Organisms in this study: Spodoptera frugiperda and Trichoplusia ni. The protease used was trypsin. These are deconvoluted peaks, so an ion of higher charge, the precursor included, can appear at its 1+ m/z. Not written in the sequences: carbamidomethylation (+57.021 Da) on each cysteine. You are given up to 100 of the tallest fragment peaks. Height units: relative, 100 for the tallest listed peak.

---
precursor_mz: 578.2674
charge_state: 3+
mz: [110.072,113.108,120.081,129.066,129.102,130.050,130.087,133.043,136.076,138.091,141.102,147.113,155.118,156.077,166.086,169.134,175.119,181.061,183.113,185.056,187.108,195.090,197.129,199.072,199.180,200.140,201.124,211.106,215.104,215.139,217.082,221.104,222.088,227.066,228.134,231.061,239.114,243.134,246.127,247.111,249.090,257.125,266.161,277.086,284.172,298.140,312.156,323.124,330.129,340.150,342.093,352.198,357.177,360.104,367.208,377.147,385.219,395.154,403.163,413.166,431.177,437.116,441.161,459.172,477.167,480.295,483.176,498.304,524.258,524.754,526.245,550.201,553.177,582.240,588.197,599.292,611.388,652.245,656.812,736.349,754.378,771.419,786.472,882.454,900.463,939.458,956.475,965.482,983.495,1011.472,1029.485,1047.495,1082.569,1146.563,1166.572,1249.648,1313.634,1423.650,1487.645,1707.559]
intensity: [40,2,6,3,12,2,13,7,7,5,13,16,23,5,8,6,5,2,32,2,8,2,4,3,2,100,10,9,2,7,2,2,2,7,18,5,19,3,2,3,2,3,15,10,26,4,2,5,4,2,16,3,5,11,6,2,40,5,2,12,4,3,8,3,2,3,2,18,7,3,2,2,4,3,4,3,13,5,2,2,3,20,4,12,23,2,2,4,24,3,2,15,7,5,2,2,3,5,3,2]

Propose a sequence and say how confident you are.
NLEDDVM(+15.99)ECLITHK (near certain, 99%)

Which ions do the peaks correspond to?
147.113 [y1] | 284.172 [y2] | 385.219 [y3] | 498.304 [y4] | 611.388 [y5] | 771.419 [y6] | 900.463 [y7] | 1047.495 [y8] | 1146.563 [y9] | 228.134 [b2] | 357.177 [b3] | 129.102 [y1-H2O] | 130.087 [y1-NH3] | 266.161 [y2-H2O] | 367.208 [y3-H2O] | 480.295 [y4-H2O] | 882.454 [y7-H2O] | 983.495 [y8-CH4SO] | 1029.485 [y8-H2O] | 1082.569 [y9-CH4SO] | 1487.645 [y12-H2O] | 211.106 [b2-NH3] | 340.150 [b3-NH3] | 200.140 [a2] | 187.108 [internal DV-CO] | 197.129 [internal IT-H2O] | 215.104 [internal DV] | 215.139 [internal IT] | 221.104 [internal TH-H2O] | 231.061 [internal DD] | 239.114 [internal TH] | 243.134 [internal LE] | 247.111 [internal VM(+15.99)] | 249.090 [internal M(+15.99)E-CO] | 277.086 [internal M(+15.99)E] | 330.129 [internal DDV] | 342.093 [internal EDD-H2O] | 352.198 [internal ITH] | 360.104 [internal EDD] | 403.163 [internal ECL] | 437.116 [internal M(+15.99)EC] | 459.172 [internal EDDV] | 477.167 [internal DDVM(+15.99)] | 550.201 [internal M(+15.99)ECL] | 110.072 [imm. H] | 133.043 [imm. C(cam)]

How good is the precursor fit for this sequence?
From the calculated m/z, 578.2675, an error of -0.2 ppm follows.

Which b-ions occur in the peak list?
b2 and b3.

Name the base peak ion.
m/z 200.140 is a2: the first 2 residues (NL), charge 1+, minus CO.